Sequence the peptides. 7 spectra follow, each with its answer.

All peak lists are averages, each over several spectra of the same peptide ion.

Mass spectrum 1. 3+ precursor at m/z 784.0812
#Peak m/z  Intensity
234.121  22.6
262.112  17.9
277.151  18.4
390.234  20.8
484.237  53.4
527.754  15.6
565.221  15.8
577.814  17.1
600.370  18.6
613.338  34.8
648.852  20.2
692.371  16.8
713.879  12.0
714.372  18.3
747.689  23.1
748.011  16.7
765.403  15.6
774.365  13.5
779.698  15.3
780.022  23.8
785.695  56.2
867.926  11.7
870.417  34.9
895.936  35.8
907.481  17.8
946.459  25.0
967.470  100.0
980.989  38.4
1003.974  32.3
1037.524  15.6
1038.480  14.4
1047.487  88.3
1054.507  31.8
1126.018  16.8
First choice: LYLPLPDTVAAAASPPPNVNDSK
Chance of being right: 90%
Mods: none | Cleavages seen: 6 of 22 | Order not shown by the fragments: L1-Y2, P4-L5, P6-A13, P16-K23
Fragment ions:
y8 870.417
y9 967.470
y9^2+ 484.237
y10 1054.507
y10^2+ 527.754
y20^2+ 980.989
y21^2+ 1037.524
b2 277.151
b3 390.234
b5 600.370

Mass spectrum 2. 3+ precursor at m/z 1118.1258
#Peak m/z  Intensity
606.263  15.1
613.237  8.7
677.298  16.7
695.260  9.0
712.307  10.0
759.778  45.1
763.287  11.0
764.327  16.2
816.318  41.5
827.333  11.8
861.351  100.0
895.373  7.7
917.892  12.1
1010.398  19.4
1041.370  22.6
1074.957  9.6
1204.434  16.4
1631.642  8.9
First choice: (ac)-MEDEEHEVYGQEIPVDGEDVDMSAGDDATK
Chance of being right: 90%
Mods: acetylation on the N-terminus | Cleavages seen: 11 of 29 | Order not shown by the fragments: M1-V8, G10-Q11, P14-V15, D16-V20, G25-K30
Fragment ions:
y6 606.263
y7 677.298
y8 764.327
y9 895.373
y10 1010.398
y15^2+ 763.287
y17^2+ 861.351
y18^2+ 917.892
y21^2+ 1074.957
b8 1041.370
b9 1204.434
b11^2+ 695.260
b12^2+ 759.778
b13 1631.642
b13^2+ 816.318
PVDGED internal 613.237

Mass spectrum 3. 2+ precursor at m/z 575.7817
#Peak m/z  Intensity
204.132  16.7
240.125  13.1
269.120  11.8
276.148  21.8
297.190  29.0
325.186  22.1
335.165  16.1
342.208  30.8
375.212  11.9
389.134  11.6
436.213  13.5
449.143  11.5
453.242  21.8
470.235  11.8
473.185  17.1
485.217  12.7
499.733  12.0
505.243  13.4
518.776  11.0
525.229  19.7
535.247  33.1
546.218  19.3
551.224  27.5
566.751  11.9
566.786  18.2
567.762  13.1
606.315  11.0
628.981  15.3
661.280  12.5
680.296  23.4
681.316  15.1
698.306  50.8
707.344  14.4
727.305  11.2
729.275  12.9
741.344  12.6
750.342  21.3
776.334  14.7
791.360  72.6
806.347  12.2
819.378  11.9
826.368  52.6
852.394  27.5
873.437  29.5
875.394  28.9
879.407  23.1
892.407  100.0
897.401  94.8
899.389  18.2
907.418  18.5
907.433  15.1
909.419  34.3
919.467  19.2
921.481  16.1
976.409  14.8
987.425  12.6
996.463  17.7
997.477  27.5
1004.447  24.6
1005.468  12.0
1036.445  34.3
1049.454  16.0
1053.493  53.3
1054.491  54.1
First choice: PGVAQYC(cam)VEK
Chance of being right: 99%
Mods: carbamidomethylation on C7 | Cleavages seen: 9 of 9 | Order not shown by the fragments: none
Fragment ions:
y2 276.148
y3 375.212
y4 535.247
y5 698.306
y6 826.368
y7 897.401
y8 996.463
y9 1053.493
b4 325.186
b5 453.242
b7 776.334
b8 875.394
b9 1004.447
y5-H2O 680.296
y7-H2O 879.407
y9-NH3 1036.445
b5-NH3 436.213
b9-NH3 987.425
a4 297.190
precursor-H2O^2+ 566.786
QYC(cam)V internal 551.224
y9 M+1 1054.491

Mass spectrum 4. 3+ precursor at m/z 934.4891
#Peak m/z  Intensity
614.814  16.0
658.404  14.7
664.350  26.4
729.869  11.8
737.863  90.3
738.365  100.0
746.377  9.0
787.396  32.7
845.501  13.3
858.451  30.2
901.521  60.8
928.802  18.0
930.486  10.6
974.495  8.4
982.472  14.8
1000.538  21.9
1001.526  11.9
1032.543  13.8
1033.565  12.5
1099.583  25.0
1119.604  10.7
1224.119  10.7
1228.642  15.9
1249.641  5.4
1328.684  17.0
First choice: LLEPYEIAAVEVPEESMGSVVELLGK
Chance of being right: 90%
Mods: none | Cleavages seen: 9 of 25 | Order not shown by the fragments: L1-I7, P13-E15, G18-V20, V21-K26
Fragment ions:
y6 658.404
y9 901.521
y10 1032.543
y11 1119.604
y14^2+ 737.863
y15^2+ 787.396
b7 858.451
b9 1000.538
b10 1099.583
b11 1228.642
precursor-NH3^3+ 928.802
y14^2+ M+1 738.365
b9 M+1 1001.526

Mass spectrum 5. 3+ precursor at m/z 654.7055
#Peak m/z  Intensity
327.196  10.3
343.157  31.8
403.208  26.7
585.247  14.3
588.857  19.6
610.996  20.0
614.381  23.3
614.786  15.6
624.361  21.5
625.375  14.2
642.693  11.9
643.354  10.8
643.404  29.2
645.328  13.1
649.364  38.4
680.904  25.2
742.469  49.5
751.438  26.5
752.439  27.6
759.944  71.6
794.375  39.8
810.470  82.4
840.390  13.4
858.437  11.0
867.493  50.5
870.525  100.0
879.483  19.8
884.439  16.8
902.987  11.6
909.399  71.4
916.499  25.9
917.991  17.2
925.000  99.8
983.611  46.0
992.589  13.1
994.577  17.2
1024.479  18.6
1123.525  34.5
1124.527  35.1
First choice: LN(deam)NTGTLAALLQHELKPK
Chance of being right: 95%
Mods: deamidation on N2 | Cleavages seen: 11 of 17 | Order not shown by the fragments: G5-T6, A9-L10, E14-K18
Fragment ions:
y5 614.381
y6 751.438
y7 879.483
y8 992.589
y10^2+ 588.857
y11^2+ 624.361
y12^2+ 680.904
y14^2+ 759.944
y15^2+ 810.470
y16^2+ 867.493
y17^2+ 925.000
b3 343.157
y17-NH3^2+ 916.499
b6-NH3 585.247
b9-NH3 840.390

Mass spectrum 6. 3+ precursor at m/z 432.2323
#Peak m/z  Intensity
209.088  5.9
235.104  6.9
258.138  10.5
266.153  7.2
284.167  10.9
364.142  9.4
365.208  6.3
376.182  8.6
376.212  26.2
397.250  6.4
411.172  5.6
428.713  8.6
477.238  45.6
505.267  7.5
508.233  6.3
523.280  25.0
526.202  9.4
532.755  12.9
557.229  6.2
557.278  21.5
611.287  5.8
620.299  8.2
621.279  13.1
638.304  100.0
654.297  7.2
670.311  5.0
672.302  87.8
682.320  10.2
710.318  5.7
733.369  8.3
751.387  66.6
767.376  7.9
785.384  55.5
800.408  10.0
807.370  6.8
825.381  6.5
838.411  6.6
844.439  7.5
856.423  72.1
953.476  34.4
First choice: LVEPALDC(cam)LHK
Chance of being right: 99%
Mods: carbamidomethylation on C8 | Cleavages seen: 7 of 10 | Order not shown by the fragments: L1-E3, H10-K11
Fragment ions:
y2 284.167
y3 397.250
y4 557.278
y5 672.302
y6 785.384
y7 856.423
y7^2+ 428.713
y8 953.476
y8^2+ 477.238
y2-H2O 266.153
y5-H2O 654.297
y6-H2O 767.376
y7-H2O 838.411
y9-H2O^2+ 532.755
C(cam)LH internal 411.172
DC(cam)LH internal 526.202
PALDC(cam) internal 557.229
PALDC(cam)L internal 670.311

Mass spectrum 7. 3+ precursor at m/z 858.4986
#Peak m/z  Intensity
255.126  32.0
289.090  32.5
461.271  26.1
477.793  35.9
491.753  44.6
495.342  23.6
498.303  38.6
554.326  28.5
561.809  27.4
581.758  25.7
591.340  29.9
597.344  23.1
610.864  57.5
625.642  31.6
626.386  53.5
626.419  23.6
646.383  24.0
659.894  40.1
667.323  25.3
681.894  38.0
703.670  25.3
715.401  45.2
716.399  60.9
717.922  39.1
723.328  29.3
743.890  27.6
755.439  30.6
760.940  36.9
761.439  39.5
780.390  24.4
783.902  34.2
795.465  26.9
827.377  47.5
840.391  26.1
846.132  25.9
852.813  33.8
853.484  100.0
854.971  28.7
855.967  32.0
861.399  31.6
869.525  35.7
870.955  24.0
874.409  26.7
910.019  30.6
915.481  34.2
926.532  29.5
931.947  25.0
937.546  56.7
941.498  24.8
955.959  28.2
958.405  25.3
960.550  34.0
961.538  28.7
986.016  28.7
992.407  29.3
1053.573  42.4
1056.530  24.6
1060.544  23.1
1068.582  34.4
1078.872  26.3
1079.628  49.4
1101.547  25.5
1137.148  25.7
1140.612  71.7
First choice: PGKPSPLFLGLIAAASGQLEPLLQR
Chance of being right: 90%
Mods: none | Cleavages seen: 11 of 24 | Order not shown by the fragments: P1-L9, G10-L11, G17-Q18, P21-L22, L23-R25
Fragment ions:
y5 626.386
y6 755.439
y9 1053.573
y10 1140.612
b9 937.546
b11^2+ 554.326
b12^2+ 610.864
b13^2+ 646.383
b14^2+ 681.894
b16^2+ 760.940
b18^2+ 853.484
b19^2+ 910.019
b22^2+ 1079.628
y10-H2O^2+ 561.809
y11-H2O^2+ 597.344
y22-H2O^2+ 1137.148
precursor-NH3^3+ 852.813
b16^2+ M+1 761.439

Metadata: The sample was taken from Zea mays. Frag. method: CID.